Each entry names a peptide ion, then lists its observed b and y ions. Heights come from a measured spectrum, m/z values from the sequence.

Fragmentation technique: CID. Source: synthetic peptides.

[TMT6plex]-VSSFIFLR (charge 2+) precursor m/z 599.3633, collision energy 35
175.119 23 y1
288.203 8 y2
329.239 53 b1
348.216 2 y5²⁺
391.732 3 y6²⁺
416.271 13 b2
435.271 12 y3
503.303 19 b3
548.355 14 y4
650.371 43 b4
695.424 11 y5
763.455 100 b5
782.456 17 y6
869.488 96 y7
910.524 96 b6
1023.608 60 b7

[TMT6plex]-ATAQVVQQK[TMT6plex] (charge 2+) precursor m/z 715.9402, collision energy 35
301.207 27 b1
366.234 2 y4²⁺
376.276 73 y1
402.255 25 b2
415.768 7 y5²⁺
473.292 31 b3
479.798 2 y6²⁺
504.334 42 y2
515.316 5 y7²⁺
601.351 78 b4
632.393 73 y3
700.419 100 b5
731.461 80 y4
799.488 73 b6
830.530 35 y5
927.546 38 b7
958.588 27 y6
1029.625 36 y7
1055.605 27 b8
1130.673 35 y8

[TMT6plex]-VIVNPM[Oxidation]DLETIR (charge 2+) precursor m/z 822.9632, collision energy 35
329.239 33 b1
442.323 33 b2
541.391 33 b3
631.377 100 y5
655.434 50 b4
990.492 17 y8
1014.549 50 b7
1104.535 17 y9
1203.604 17 y10
1316.688 17 y11

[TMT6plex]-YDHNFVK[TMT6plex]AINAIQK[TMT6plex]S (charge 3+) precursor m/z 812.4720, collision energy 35
380.185 1 b4²⁺
393.234 5 b1
445.269 2 y6²⁺
453.719 2 b5²⁺
463.308 10 y2
503.253 2 b6²⁺
508.260 56 b2
591.366 19 y3
645.319 12 b3
681.882 33 b7²⁺
704.450 20 y4
715.958 36 y9²⁺
717.401 42 b8²⁺
759.362 74 b4
765.493 16 y10²⁺
773.943 49 b9²⁺
775.488 29 y5
830.964 37 b10²⁺
839.027 13 y11²⁺
866.483 37 b11²⁺
889.530 42 y6
896.048 17 y12²⁺
906.431 9 b5
923.025 29 b12²⁺
964.578 100 y13²⁺
987.054 9 b13²⁺
1002.615 15 y7
1005.499 10 b6
1022.091 10 y14²⁺
1073.652 16 y8
1362.757 1 b7
1430.910 3 y9
1433.794 1 b8
1546.878 1 b9

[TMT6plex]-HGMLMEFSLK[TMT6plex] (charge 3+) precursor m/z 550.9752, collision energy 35
288.700 1 y3²⁺
334.691 9 b4²⁺
362.234 8 y4²⁺
367.229 1 b1
376.276 100 y1
400.211 9 b5²⁺
426.755 4 y5²⁺
464.733 87 b6²⁺
489.360 49 y2
492.275 4 y6²⁺
538.267 53 b7²⁺
555.291 1 b3
576.392 48 y3
581.783 44 b8²⁺
638.325 17 b9²⁺
668.375 9 b4
723.460 21 y4
799.416 8 b5
852.503 5 y5
928.458 9 b6
1075.527 1 b7

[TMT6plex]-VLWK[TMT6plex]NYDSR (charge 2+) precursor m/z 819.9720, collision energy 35
262.151 37 y2
329.239 12 b1
377.178 4 y3
442.323 6 b2
493.334 2 b4²⁺
540.241 3 y4
550.355 2 b5²⁺
599.314 2 y7²⁺
628.402 10 b3
631.887 4 b6²⁺
654.284 4 y5
655.856 16 y8²⁺
689.400 22 b7²⁺
732.916 21 b8²⁺
985.660 4 b4
1011.542 5 y6
1099.703 2 b5
1197.621 13 y7
1262.766 11 b6
1310.705 18 y8
1377.793 100 b7
1464.825 8 b8

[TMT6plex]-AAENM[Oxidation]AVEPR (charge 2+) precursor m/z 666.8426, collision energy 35
272.172 100 y2
301.207 9 b1
372.244 6 b2
401.214 4 y3
500.283 4 y4
501.287 23 b3
571.320 5 y5
615.330 7 b4
718.355 3 y6
762.365 3 b5
832.398 16 y7
833.402 10 b6
932.471 15 b7
961.441 5 y8
1032.478 12 y9
1061.513 97 b8
1158.566 3 b9

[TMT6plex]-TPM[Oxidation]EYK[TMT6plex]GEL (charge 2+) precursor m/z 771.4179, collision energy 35
331.218 81 b1
606.313 45 y8²⁺
612.839 30 b6²⁺
641.349 16 b7²⁺
675.424 22 y4
704.349 23 b4
705.871 93 b8²⁺
838.487 48 y5
867.412 6 b5
967.530 16 y6
1114.565 3 y7
1211.618 100 y8

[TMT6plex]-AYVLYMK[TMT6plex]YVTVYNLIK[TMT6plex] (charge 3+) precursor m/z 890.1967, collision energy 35
301.207 8 b1
301.726 2 y3²⁺
376.276 56 y1
440.279 2 y5²⁺
464.271 25 b2
489.360 19 y2
489.813 7 y6²⁺
540.337 3 y7²⁺
563.339 19 b3
602.444 14 y3
664.396 46 b7²⁺
671.403 3 y9²⁺
676.423 20 b4
716.487 53 y4
745.928 56 b8²⁺
795.462 100 b9²⁺
839.486 24 b5
845.986 80 b10²⁺
850.032 14 y10²⁺
879.550 25 y5
895.520 5 b11²⁺
915.552 12 y11²⁺
970.527 7 b6
977.052 58 b12²⁺
978.619 19 y6
997.083 31 y12²⁺
1034.073 47 b13²⁺
1053.625 25 y13²⁺
1079.666 46 y7
1090.615 41 b14²⁺
1103.160 15 y14²⁺
1147.157 17 b15²⁺
1178.735 15 y8
1184.691 20 y15²⁺
1327.785 3 b7
1341.798 10 y9
1490.848 3 b8
1589.917 3 b9

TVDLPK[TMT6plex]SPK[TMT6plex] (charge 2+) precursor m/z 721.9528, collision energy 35
316.150 2 b3
376.276 3 y1
459.313 2 y4²⁺
473.328 8 y2
485.792 1 b7²⁺
507.839 20 y5²⁺
560.361 3 y3
564.381 100 y6²⁺
621.895 11 y7²⁺
671.429 1 y8²⁺
883.545 2 b6
970.577 4 b7
1014.671 8 y5

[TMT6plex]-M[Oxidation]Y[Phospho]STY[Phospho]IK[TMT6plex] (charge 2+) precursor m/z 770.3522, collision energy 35
376.276 100 y1
377.206 29 b1
460.738 3 y5²⁺
489.360 38 y2
620.235 24 b2
707.267 18 b3
732.389 19 y3
808.315 5 b4
833.437 17 y4
920.469 33 y5
1051.345 13 b5
1163.499 18 y6
1164.429 50 b6

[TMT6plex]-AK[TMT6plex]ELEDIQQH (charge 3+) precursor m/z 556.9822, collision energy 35
284.135 2 y2
301.207 1 b1
329.736 1 b2²⁺
394.258 7 b3²⁺
412.194 1 y3
441.719 2 y7²⁺
450.800 6 b4²⁺
506.241 4 y8²⁺
515.321 13 b5²⁺
525.278 18 y4
572.834 87 b6²⁺
629.376 20 b7²⁺
640.305 3 y5
684.870 4 y9²⁺
693.406 47 b8²⁺
757.435 100 b9²⁺
769.348 2 y6
882.432 1 y7
1257.745 1 b7